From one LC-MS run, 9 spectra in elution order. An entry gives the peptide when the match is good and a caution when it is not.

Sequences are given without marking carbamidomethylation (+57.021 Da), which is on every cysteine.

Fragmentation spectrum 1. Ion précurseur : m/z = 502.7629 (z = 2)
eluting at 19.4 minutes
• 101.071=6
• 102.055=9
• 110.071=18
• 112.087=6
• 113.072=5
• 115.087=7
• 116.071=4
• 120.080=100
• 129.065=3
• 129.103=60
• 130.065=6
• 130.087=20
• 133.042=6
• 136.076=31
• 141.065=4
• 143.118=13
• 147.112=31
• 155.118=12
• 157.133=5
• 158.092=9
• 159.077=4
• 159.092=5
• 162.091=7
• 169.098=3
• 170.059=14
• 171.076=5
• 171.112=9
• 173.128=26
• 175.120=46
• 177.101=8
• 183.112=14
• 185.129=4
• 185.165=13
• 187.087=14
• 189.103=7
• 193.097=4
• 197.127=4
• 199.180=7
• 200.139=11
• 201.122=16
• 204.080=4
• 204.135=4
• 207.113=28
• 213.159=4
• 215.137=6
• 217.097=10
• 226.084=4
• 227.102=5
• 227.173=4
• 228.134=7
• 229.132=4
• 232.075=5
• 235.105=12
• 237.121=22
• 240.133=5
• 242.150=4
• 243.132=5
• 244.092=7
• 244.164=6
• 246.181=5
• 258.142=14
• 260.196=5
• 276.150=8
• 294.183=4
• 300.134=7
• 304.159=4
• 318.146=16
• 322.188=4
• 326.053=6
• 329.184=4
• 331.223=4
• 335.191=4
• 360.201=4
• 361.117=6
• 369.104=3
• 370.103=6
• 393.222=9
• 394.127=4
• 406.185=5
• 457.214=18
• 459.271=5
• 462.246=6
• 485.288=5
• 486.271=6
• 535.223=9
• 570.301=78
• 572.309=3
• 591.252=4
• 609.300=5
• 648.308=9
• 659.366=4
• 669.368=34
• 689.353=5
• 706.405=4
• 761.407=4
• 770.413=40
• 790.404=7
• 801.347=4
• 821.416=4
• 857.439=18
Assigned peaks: 175.120 = y1, 304.159 = y2, 457.214 = y3, 570.301 = y4, 669.368 = y5, 335.191 = y5^2+, 770.413 = y6, 857.439 = y7, 235.105 = b2, 158.092 = y1-17, 217.097 = b2-18, 318.146 = b3-18, 207.113 = a2, 102.055 = E immonium, 110.071 = H immonium, 112.087 = R-17 immonium, 120.080 = F immonium
Peptide: FSTVIH[+15.9949]ER
Posterior probability: 90%
Could also be: -
Molecular formula: C44H69N13O14
Calculated mass: 1003.5087 Da
Error: +2.5 ppm
Explained intensity: 40%
Neutral mass: 1003.511 Da

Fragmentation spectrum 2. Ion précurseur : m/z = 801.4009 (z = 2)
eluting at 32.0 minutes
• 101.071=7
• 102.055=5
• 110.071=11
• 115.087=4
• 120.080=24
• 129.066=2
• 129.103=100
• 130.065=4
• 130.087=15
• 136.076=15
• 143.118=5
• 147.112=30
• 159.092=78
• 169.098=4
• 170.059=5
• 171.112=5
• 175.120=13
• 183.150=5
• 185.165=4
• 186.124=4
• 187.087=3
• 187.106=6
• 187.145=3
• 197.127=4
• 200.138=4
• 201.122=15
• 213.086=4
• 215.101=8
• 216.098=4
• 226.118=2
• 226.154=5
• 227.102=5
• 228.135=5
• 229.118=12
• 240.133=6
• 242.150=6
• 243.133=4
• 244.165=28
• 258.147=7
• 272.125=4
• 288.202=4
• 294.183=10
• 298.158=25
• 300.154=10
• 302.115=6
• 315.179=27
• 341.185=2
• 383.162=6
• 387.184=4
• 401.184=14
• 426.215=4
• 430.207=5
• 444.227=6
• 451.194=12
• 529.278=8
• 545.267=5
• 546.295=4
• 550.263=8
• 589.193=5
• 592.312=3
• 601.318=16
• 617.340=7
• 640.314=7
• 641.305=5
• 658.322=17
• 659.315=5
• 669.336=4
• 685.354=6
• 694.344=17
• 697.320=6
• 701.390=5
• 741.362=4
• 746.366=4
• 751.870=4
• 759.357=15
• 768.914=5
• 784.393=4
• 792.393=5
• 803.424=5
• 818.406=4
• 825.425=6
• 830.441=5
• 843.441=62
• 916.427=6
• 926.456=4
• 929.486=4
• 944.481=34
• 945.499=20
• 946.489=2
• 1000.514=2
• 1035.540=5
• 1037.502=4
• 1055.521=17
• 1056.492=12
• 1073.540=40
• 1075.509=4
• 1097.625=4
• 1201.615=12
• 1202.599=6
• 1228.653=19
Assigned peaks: 147.112 = y1, 294.183 = y2, 546.295 = y4, 617.340 = y5, 843.441 = y7, 944.481 = y8, 1073.540 = y9, 1201.615 = y10, 601.318 = y10^2+, 694.344 = y11^2+, 751.870 = y12^2+, 215.101 = b2, 401.184 = b3, 529.278 = b4, 658.322 = b5, 759.357 = b6, 1056.492 = b9, 129.103 = y1-18, 130.087 = y1-17, 825.425 = y7-18, 926.456 = y8-18, 1055.521 = y9-18, 592.312 = y10-18^2+, 685.354 = y11-18^2+, 640.314 = b5-18, 641.305 = b5-17, 741.362 = b6-18, 187.106 = a2, 792.393 = prec-18^2+, 227.102 = int. PE, 240.133 = int. KE-18, 258.147 = int. KE, 302.115 = int. DW, 315.179 = int. WK, 426.215 = int. WKE-18, 430.207 = int. DWK, 444.227 = int. WKE, 451.194 = int. PEAH[+15.9949], 550.263 = int. PEAH[+15.9949]V, 102.055 = E immonium, 110.071 = H immonium, 120.080 = F immonium, 159.092 = W immonium
Peptide: VDWKETPEAH[+15.9949]VFK
Posterior probability: 75%
Could also be: something unlisted (prob. 25%)
Neutral mass: 1600.787 Da

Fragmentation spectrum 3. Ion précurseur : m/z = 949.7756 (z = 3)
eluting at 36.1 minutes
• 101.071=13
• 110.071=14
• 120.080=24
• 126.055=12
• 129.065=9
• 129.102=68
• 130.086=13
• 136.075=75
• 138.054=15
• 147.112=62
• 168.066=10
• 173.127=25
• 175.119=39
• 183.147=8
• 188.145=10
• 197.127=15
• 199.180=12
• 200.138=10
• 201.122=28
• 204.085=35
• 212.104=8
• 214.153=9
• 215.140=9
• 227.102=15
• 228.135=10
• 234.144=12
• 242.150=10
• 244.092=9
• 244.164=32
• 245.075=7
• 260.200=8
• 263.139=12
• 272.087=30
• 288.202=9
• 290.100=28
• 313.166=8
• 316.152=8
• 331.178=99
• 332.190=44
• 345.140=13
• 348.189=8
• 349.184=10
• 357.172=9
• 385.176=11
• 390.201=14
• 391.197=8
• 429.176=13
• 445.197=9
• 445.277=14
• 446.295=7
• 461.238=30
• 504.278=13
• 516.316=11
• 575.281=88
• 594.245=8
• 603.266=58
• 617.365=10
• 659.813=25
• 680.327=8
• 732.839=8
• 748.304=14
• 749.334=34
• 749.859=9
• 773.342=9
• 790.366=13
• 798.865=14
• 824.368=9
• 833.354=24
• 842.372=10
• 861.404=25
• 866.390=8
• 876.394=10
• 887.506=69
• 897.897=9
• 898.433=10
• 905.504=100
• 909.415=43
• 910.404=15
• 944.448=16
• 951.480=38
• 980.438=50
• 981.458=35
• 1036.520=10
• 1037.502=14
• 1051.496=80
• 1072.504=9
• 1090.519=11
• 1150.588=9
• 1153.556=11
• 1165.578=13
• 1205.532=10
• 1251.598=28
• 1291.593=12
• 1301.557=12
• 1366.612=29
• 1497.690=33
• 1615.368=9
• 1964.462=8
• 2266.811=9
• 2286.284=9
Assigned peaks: 147.112 = y1, 349.184 = y2, 575.281 = y4, 909.415 = y7, 980.438 = y8, 1051.496 = y9, 1251.598 = y11, 1366.612 = y12, 790.366 = b8, 861.404 = b9, 1090.519 = b11, 1205.532 = b12, 603.266 = b12^2+, 659.813 = b13^2+, 798.865 = b15^2+, 842.372 = b16^2+, 130.086 = y1-17, 331.178 = y2-18, 773.342 = b8-17, 944.448 = b10-18, 1072.504 = b11-18, 732.839 = b14-17^2+, 833.354 = b16-18^2+, 129.102 = a2, 316.152 = int. DSI, 345.140 = int. TQD, 429.176 = int. PEW[+15.9949], 101.071 = Q immonium, 110.071 = H immonium, 136.075 = Y immonium
Peptide: VGGTNHSHATQDLYDSIAAGNYPEW[+15.9949]K
Posterior probability: 75%
Could also be: something unlisted (prob. 25%)
Neutral mass: 2846.305 Da

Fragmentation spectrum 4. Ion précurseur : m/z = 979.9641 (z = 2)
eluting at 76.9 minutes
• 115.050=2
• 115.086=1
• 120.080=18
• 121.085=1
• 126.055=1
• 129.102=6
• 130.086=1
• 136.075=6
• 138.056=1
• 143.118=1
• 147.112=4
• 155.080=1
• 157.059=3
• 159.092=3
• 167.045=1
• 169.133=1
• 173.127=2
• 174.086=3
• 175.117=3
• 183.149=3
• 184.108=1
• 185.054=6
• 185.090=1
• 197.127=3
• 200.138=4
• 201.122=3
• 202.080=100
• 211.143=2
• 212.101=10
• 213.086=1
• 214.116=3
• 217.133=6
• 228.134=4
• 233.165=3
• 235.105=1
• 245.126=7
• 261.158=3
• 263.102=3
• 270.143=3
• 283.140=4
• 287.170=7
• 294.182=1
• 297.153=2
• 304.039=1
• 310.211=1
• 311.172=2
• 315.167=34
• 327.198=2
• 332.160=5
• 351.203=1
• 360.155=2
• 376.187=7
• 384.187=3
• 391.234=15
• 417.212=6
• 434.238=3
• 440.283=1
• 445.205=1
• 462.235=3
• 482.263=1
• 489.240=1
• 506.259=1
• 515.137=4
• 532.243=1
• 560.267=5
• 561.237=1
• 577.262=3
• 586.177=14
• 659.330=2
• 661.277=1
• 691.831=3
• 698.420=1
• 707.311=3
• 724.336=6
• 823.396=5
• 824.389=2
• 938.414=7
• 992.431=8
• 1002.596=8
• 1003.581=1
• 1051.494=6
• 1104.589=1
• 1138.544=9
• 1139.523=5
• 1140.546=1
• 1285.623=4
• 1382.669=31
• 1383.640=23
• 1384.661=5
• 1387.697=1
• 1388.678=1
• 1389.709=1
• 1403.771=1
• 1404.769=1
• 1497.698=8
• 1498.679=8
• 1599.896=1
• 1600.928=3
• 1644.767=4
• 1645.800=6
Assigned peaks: 147.112 = y1, 294.182 = y2, 391.234 = y3, 506.259 = y4, 724.336 = y5, 823.396 = y6, 938.414 = y7, 1051.494 = y8, 1138.544 = y9, 1285.623 = y10, 1382.669 = y11, 691.831 = y11^2+, 1497.698 = y12, 1644.767 = y13, 202.080 = b2, 315.167 = b3, 462.235 = b4, 577.262 = b5, 129.102 = y1-18, 130.086 = y1-17, 489.240 = y4-17, 707.311 = y5-17, 185.054 = b2-17, 297.153 = b3-18, 445.205 = b4-17, 174.086 = a2, 287.170 = a3, 434.238 = a4, 173.127 = int. SL-28, 185.090 = int. DP-28, 200.138 = int. NI-28, 201.122 = int. SL, 213.086 = int. DP, 217.133 = int. PF-28, 228.134 = int. NI, 233.165 = int. IF-28, 245.126 = int. PF, 261.158 = int. IF, 263.102 = int. FD, 332.160 = int. PFS, 360.155 = int. FDP, 376.187 = int. IFD, 560.267 = int. PFSLD, 120.080 = F immonium, 159.092 = W immonium, 121.085 = F immonium M+1
Peptide: SNIFDPFSLDVW[+31.9898]DPFK
Posterior probability: 90%
Could also be: -
Molecular formula: C93H127N19O28
Calculated mass: 1957.9098 Da
Error: +2.0 ppm
Explained intensity: 67%
Neutral mass: 1957.914 Da

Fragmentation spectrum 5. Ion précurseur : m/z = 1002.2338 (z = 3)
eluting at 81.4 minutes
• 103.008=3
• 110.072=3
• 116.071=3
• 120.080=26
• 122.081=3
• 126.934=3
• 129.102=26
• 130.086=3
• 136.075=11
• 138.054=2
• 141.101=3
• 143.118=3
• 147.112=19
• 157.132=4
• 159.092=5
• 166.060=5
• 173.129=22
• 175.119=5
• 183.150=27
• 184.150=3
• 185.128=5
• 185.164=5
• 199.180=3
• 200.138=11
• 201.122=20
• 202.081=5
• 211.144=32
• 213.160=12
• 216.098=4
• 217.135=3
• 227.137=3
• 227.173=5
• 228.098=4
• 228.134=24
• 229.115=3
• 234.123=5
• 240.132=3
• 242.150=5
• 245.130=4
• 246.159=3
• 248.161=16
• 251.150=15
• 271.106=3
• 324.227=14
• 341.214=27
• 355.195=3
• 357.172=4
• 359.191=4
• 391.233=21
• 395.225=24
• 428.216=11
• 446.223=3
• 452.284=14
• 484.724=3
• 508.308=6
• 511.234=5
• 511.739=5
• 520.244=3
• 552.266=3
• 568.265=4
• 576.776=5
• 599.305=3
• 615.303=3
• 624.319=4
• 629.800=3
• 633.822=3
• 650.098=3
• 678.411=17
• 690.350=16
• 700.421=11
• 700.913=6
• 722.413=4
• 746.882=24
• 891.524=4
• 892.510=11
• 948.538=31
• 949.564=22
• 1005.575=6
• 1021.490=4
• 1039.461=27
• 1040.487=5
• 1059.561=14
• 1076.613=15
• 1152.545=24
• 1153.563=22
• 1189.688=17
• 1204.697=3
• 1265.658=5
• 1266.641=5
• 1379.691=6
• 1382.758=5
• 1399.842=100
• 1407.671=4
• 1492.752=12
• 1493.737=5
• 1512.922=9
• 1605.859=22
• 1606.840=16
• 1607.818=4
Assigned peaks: 147.112 = y1, 248.161 = y2, 395.225 = y3, 508.308 = y4, 678.411 = y6, 891.524 = y8, 948.538 = y9, 1076.613 = y10, 1189.688 = y11, 1399.842 = y13, 700.421 = y13^2+, 1512.922 = y14, 251.150 = b2, 484.724 = b9^2+, 1039.461 = b10, 520.244 = b10^2+, 1152.545 = b11, 576.776 = b11^2+, 1265.658 = b12, 1379.691 = b13, 690.350 = b13^2+, 1492.752 = b14, 746.882 = b14^2+, 1605.859 = b15, 129.102 = y1-18, 130.086 = y1-17, 116.071 = y2-17^2+, 511.234 = b10-18^2+, 511.739 = b10-17^2+, 568.265 = b11-17^2+, 624.319 = b12-18^2+, 157.132 = int. AI-28, 183.150 = int. LP-28, 185.128 = int. AI, 199.180 = int. IL-28, 200.138 = int. LN-28, 211.144 = int. LP, 216.098 = int. NT, 227.173 = int. IL, 228.134 = int. LN, 242.150 = int. LQ, 324.227 = int. LLP, 341.214 = int. ILN, 452.284 = int. PLLQ, 110.072 = H immonium, 120.080 = F immonium
Peptide: IHSE[+14.0157]NTGNTAILNLLPLLQGNVGLIFTK
Posterior probability: 80%
Could also be: something unlisted (prob. 20%)
Neutral mass: 3003.680 Da

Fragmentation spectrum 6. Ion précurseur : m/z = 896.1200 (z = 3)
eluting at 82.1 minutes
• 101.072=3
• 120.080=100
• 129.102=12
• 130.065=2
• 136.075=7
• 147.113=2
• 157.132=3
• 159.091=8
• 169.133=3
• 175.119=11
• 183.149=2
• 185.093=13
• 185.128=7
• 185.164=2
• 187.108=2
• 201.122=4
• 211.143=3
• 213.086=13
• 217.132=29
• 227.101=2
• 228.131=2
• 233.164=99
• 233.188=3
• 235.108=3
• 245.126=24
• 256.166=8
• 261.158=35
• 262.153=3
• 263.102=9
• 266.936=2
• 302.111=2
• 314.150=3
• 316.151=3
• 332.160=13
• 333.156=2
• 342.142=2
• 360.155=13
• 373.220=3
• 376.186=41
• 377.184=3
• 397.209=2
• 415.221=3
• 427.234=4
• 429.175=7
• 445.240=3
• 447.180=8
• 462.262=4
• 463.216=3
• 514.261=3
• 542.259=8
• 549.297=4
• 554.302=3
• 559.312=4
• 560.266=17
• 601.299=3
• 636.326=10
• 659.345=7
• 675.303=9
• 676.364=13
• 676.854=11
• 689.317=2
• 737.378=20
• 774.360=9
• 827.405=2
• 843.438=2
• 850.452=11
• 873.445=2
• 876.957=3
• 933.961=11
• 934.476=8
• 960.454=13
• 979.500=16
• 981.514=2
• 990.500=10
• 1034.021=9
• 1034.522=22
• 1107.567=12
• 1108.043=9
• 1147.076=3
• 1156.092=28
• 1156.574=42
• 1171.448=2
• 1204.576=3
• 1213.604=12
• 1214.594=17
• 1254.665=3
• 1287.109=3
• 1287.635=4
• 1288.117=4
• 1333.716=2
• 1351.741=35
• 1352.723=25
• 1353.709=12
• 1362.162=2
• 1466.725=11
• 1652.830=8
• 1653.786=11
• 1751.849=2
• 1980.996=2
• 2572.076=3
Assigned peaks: 175.119 = y1, 262.153 = y2, 462.262 = y4, 549.297 = y5, 636.326 = y6, 737.378 = y7, 850.452 = y8, 979.500 = y9, 554.302 = y10^2+, 1254.665 = y11, 1351.741 = y12, 676.364 = y12^2+, 1466.725 = y13, 1652.830 = y14, 933.961 = y16^2+, 990.500 = y17^2+, 1034.021 = y18^2+, 1107.567 = y19^2+, 1156.092 = y20^2+, 1213.604 = y21^2+, 1287.109 = y22^2+, 261.158 = b2, 376.186 = b3, 1034.522 = b9, 1156.574 = b20^2+, 245.126 = y2-17, 445.240 = y4-17, 1333.716 = y12-18, 981.514 = y17-18^2+, 1147.076 = y20-18^2+, 689.317 = b6-18, 1204.576 = b21-17^2+, 233.164 = a2, 185.093 = int. DP-28, 201.122 = int. SL, 213.086 = int. DP, 235.108 = int. FS, 263.102 = int. FD, 302.111 = int. WD, 314.150 = int. PFS-18, 316.151 = int. SLD, 332.160 = int. PFS, 360.155 = int. FDP, 373.220 = int. PFK, 415.221 = int. SLDV, 463.216 = int. FSLD, 514.261 = int. LDVW, 560.266 = int. PFSLD, 120.080 = F immonium, 159.091 = W immonium
Peptide: IFDPFSLDVWDPFKELTSSSLSR
Posterior probability: 99%
Could also be: -
Molecular formula: C125H184N28O38
Calculated mass: 2685.3326 Da
Error: +2.1 ppm
Explained intensity: 71%
Neutral mass: 2685.338 Da
Termini: one end was not made by the enzyme

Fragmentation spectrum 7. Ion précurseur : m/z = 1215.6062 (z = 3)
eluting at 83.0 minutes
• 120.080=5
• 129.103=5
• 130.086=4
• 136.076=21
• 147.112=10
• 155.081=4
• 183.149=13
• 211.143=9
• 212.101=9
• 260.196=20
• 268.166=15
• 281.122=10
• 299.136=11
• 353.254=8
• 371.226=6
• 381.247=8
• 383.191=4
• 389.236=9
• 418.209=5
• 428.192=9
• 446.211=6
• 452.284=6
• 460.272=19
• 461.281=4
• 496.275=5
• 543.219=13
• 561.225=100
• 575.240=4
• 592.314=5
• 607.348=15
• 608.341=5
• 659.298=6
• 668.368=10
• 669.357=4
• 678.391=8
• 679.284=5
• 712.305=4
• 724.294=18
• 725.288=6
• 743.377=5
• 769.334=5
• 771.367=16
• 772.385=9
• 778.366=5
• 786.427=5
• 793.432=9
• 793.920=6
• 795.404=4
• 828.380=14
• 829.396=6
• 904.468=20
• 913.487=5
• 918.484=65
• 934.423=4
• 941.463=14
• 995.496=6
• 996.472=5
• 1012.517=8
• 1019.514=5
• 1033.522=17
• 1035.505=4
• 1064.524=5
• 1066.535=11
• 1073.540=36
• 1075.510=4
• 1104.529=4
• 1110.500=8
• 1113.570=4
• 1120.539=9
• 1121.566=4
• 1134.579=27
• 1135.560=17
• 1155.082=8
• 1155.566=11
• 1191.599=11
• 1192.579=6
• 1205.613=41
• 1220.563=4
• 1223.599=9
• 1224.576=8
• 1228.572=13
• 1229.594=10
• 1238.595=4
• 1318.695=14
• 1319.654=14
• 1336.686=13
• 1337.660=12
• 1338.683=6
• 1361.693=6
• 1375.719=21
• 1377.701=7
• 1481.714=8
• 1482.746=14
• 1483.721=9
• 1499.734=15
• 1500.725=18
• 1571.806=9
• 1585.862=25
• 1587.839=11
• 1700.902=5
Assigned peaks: 147.112 = y1, 260.196 = y2, 389.236 = y3, 460.272 = y4, 607.348 = y5, 678.391 = y6, 918.484 = y8, 1033.522 = y9, 1134.579 = y10, 1205.613 = y11, 1318.695 = y12, 1375.719 = y13, 1585.862 = y15, 793.432 = y15^2+, 1700.902 = y16, 1073.540 = y21^2+, 1155.082 = y22^2+, 795.404 = b9, 995.496 = b11, 1110.500 = b12, 1223.599 = b13, 1336.686 = b14, 1499.734 = b15, 129.103 = y1-18, 130.086 = y1-17, 371.226 = y3-18, 1064.524 = y21-18^2+, 592.314 = b7-17, 778.366 = b9-17, 1319.654 = b14-17, 1481.714 = b15-18, 1482.746 = b15-17, 155.081 = int. GP, 183.149 = int. PL-28, 211.143 = int. PL, 268.166 = int. GPL, 299.136 = int. PGGS, 383.191 = int. DPLG, 120.080 = F immonium, 136.076 = Y immonium, 1500.725 = b15 M+1
Peptide: VAGNGPLGEAEDLLYPGGSFDPLGLATDPE[+14.0157]AFAELK
Posterior probability: 85%
Could also be: something unlisted (prob. 15%)
Molecular formula: C165H250N38O55
Calculated mass: 3643.7934 Da
Error: +0.9 ppm
Explained intensity: 51%
Neutral mass: 3643.797 Da

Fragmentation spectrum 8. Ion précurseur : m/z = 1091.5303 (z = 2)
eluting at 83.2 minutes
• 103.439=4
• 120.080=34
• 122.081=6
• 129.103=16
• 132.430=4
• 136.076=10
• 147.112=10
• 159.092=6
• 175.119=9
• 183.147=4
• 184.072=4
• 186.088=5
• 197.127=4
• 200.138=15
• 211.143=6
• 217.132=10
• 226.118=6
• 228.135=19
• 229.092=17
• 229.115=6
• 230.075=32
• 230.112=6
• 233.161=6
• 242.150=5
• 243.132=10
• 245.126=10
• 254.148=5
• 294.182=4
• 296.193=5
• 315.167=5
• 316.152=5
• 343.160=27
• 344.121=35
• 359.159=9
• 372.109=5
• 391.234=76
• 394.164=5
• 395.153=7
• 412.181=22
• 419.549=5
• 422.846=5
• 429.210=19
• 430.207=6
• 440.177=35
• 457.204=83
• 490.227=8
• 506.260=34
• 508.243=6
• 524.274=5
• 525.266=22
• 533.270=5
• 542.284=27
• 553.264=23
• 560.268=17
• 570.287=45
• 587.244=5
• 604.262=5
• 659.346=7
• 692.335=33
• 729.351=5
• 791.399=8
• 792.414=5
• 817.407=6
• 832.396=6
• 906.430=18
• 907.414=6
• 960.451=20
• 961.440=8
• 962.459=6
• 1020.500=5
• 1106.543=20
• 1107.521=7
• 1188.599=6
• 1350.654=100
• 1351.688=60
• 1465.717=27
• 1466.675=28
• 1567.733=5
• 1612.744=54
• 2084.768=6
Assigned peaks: 147.112 = y1, 294.182 = y2, 391.234 = y3, 506.260 = y4, 692.335 = y5, 791.399 = y6, 906.430 = y7, 1106.543 = y9, 1350.654 = y11, 1465.717 = y12, 1612.744 = y13, 228.135 = b2, 343.160 = b3, 457.204 = b4, 570.287 = b5, 832.396 = b7, 129.103 = y1-18, 440.177 = b4-17, 553.264 = b5-17, 200.138 = a2, 315.167 = a3, 429.210 = a4, 217.132 = int. PF-28, 230.075 = int. NN[+0.9840], 245.126 = int. PF, 316.152 = int. SLD, 344.121 = int. NN[+0.9840]N, 490.227 = int. N[+0.9840]NIF, 560.268 = int. PFSLD, 120.080 = F immonium, 159.092 = W immonium
Peptide: INN[+0.9840]NIFDPFSLDVWDPFK
Posterior probability: 60%
Could also be: IN[+0.9840]NNIFDPFSLDVWDPFK (prob. 40%)
The peaks do not settle the modification site.
Neutral mass: 2181.046 Da

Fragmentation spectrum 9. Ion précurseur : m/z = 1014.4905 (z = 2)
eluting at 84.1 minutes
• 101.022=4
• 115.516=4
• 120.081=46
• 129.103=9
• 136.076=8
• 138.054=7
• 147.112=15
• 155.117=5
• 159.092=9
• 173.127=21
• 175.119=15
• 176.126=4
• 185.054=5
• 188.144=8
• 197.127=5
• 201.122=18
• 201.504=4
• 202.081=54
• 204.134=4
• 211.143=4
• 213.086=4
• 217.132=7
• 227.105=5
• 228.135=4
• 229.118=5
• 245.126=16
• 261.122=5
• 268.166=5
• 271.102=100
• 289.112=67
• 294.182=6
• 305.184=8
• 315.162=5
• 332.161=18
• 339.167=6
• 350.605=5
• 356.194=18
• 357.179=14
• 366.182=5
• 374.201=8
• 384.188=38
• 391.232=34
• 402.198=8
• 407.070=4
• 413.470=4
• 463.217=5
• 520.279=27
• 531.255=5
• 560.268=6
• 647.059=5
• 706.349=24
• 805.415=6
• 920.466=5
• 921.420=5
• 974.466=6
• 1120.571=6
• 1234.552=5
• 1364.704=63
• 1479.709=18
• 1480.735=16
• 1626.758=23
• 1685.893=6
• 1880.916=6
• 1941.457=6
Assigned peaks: none made
Peptide: unidentified
Neutral mass: 2026.966 Da

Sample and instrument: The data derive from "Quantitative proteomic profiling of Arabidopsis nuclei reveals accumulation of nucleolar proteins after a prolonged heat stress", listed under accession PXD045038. Material from Arabidopsis thaliana was analysed. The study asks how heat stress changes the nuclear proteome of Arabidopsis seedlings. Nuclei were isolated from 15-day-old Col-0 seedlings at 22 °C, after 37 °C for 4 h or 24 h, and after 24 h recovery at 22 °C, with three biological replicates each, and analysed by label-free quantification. Experimental condition: strain: Col-0; material: seedling nuclei; time: 15-day-old seedlings; medium: MS medium with 1% sucrose; extract: nuclear protein extract. Protein cleavage by trypsin. Note that the instrument was Q Exactive Plus.